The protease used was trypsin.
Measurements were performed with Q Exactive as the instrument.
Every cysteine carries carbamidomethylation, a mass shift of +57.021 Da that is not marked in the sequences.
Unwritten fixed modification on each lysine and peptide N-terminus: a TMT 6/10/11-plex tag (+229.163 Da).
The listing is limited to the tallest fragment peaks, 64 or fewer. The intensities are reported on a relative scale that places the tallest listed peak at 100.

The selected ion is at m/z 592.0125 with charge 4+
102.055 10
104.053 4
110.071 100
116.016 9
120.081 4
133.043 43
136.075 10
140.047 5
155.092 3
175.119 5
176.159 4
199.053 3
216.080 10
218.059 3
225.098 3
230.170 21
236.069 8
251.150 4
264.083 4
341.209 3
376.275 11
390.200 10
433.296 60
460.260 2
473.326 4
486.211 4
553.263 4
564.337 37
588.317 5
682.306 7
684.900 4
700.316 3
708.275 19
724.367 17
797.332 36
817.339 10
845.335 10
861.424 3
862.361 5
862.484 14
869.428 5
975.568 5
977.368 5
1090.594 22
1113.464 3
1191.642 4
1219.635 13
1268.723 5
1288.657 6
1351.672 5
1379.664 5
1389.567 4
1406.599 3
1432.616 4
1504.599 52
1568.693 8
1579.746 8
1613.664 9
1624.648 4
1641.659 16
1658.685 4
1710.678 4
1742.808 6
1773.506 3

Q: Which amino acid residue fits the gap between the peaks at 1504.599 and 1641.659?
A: The two peaks differ by 137.060; this matches histidine (H), residue mass 137.059.

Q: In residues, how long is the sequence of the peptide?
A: 14 residues long.

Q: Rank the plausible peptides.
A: CYEDCRFEDHCMGK 99%

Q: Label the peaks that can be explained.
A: y1+ (376.275), y2+ (433.296), y3+ (564.337), y4+ (724.367), y5+ (861.424), y10+ (1568.693), b1+ (390.200), b2+ (553.263), b3+ (682.306), b4+ (797.332), b6+ (1113.464), b8+ (1389.567), b9+ (1504.599), b10+ (1641.659), a10+ (1613.664), E immonium (102.055), M immonium (104.053), H immonium (110.071), F immonium (120.081), C(cam) immonium (133.043), Y immonium (136.075), tag ion (230.170)